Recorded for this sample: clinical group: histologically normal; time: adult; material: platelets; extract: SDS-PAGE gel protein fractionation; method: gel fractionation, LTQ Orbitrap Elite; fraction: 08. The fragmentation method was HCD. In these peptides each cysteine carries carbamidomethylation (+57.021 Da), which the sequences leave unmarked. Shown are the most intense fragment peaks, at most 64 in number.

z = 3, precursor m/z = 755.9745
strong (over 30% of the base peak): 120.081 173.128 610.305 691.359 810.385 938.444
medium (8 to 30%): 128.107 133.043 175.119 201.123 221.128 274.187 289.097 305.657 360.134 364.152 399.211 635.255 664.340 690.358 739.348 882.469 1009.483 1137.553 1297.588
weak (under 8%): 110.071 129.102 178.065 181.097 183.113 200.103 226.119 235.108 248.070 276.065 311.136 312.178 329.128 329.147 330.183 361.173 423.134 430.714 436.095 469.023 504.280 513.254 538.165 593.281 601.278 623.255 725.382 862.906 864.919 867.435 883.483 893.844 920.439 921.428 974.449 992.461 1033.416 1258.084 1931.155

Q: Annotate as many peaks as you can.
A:
* 110.07 = immonium H
* 120.08 = immonium F
* 133.04 = immonium C(cam)
* 173.13 = a2+
* 175.12 = y1+
* 183.11 = b2-H2O+
* 200.10 = QA internal
* 201.12 = b2+
* 248.07 = DC-CO internal
* 276.07 = DC internal
* 289.10 = CQ internal
* 305.66 = y5++
* 311.14 = QAE-H2O internal
* 312.18 = y2+
* 329.15 = QAE internal
* 330.18 = b3-H2O+
* 360.13 = ACQ internal
* 361.17 = y6-H2O++
* 364.15 = TFD internal
* 399.21 = y3+
* 423.13 = FDC internal
* 436.10 = CDC internal
* 513.25 = y4+
* 538.17 = FDCD internal
* 593.28 = y5-NH3+
* 610.31 = y5+
* 623.26 = b5+
* 739.35 = y6+
* 810.39 = y7+
* 893.84 = y15-NH3++
* 920.44 = y8-H2O+
* 921.43 = y8-NH3+
* 938.44 = y8+
* 992.46 = y9-NH3+
* 1009.48 = y9+
* 1137.55 = y10+
* 1297.59 = y11+

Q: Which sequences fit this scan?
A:
* VTFDCDCACQAQAEPNSHR [confident, 99%]

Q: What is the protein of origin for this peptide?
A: Integrin beta-3 (ITGB3, P05106), residues 455 to 473.

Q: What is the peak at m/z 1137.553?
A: m/z: 1137.553 | Ion: y10+ | Description: the last 10 residues (QAQAEPNSHR), charge 1+

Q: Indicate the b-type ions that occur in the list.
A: b2 and b5.

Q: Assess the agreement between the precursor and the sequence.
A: With a calculated m/z of 755.9739, the error comes to +0.9 ppm.